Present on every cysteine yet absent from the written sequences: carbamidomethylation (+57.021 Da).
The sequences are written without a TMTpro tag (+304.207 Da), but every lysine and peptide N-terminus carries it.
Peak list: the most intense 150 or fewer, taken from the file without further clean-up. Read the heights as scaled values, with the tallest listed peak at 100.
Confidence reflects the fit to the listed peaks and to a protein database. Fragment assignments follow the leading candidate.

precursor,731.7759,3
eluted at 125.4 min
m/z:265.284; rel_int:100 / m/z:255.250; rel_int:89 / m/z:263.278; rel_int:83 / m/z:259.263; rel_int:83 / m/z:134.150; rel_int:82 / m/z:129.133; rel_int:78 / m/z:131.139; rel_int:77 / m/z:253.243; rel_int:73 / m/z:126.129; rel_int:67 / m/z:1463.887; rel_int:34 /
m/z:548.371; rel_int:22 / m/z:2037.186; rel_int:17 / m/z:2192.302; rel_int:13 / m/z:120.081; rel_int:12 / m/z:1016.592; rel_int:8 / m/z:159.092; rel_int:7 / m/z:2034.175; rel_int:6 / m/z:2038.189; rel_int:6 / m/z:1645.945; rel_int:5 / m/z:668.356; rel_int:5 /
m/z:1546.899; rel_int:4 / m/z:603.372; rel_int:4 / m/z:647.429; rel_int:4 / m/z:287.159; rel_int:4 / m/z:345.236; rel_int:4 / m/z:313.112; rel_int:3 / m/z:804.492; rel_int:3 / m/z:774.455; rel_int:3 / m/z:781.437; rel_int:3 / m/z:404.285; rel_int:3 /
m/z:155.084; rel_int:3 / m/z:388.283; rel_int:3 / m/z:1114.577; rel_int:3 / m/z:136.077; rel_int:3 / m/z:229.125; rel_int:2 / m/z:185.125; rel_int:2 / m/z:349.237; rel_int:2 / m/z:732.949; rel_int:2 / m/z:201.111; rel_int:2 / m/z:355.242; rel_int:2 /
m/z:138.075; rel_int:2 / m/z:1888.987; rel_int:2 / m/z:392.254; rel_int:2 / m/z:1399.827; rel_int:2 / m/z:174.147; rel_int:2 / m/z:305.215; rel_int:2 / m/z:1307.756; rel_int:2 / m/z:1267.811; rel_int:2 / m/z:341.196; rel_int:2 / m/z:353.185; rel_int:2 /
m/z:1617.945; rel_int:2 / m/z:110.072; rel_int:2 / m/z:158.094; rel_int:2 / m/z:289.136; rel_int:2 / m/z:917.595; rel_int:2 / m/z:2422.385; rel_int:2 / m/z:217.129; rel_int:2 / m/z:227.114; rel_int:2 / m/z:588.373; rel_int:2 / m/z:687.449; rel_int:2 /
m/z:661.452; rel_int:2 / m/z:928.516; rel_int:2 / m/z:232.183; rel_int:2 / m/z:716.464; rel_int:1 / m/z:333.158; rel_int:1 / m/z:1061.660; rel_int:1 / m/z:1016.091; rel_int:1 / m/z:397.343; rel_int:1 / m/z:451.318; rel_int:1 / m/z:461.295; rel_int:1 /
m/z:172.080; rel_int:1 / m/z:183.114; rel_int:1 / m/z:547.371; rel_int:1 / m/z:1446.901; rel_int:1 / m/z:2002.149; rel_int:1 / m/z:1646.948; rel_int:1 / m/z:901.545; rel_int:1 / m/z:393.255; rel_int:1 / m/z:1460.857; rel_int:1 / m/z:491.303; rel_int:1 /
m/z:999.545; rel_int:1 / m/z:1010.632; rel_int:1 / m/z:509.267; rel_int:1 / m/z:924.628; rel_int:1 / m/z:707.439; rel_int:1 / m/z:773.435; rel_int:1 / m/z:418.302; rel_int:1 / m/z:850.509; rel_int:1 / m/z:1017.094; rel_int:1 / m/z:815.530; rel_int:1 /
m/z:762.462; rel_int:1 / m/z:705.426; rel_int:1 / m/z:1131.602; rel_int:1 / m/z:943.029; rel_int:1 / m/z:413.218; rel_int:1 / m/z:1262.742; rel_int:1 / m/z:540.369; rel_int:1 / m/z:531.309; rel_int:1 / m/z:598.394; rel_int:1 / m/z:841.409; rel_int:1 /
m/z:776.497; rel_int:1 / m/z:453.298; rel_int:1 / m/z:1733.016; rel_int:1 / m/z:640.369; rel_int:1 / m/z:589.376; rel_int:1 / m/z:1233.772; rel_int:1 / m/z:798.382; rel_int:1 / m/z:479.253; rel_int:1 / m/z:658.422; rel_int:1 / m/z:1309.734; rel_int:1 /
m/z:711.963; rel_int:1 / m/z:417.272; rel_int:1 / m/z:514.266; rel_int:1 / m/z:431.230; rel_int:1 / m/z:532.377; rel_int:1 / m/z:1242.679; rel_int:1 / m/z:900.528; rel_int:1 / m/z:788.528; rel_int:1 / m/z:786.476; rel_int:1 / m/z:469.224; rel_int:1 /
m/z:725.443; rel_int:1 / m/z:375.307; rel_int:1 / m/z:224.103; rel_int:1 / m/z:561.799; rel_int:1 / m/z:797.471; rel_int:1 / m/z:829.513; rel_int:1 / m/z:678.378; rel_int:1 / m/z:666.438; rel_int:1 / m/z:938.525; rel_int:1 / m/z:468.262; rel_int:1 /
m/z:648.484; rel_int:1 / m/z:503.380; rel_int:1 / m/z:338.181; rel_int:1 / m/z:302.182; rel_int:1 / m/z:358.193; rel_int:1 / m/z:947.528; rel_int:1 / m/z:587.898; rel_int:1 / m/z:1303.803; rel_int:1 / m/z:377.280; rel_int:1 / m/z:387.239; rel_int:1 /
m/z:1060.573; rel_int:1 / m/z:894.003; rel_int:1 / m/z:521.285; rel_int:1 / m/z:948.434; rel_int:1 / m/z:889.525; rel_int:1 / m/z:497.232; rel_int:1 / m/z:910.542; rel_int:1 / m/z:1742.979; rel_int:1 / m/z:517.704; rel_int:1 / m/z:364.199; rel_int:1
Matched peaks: 120.08 immonium F | 126.13 reporter ion | 129.13 reporter ion | 131.14 reporter ion | 134.15 reporter ion | 305.22 intact tag | 392.25 b1 | 451.32 y1 | 540.37 y4++ | 548.37 y2 | 640.37 a3 | 647.43 y3 | 668.36 b3 | 781.44 b4 | 901.55 y10++ | 928.52 b5 | 999.55 b6 | 1114.58 b7 | 1546.90 b8 | 1617.95 a9 | 1645.95 b9 | 1646.95 b9 iso1 | 1742.98 b10
Top candidate: SFELFADKVPK
Confidence: probable, 90%
Mods: only the fixed ones; Chemical formula: C85[13C]21H168N16[15N]6O26; Error: +1.5 ppm; Explained intensity: 36%; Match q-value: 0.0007; Order not fixed by the main ion series: F2-E3

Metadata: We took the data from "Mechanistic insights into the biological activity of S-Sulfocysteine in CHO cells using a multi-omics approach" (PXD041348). This sample is of Cricetulus griseus origin. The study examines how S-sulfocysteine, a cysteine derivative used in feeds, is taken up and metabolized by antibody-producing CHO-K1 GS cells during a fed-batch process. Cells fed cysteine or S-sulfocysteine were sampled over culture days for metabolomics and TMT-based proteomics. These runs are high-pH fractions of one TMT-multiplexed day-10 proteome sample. Experimental condition: run type: fraction series; strain: CHO-K1 GS; material: cells; extract: tryptic peptides, high pH reversed-phase fraction; fraction: fraction 4. Digestion was done with trypsin. MS used: timsTOF Pro.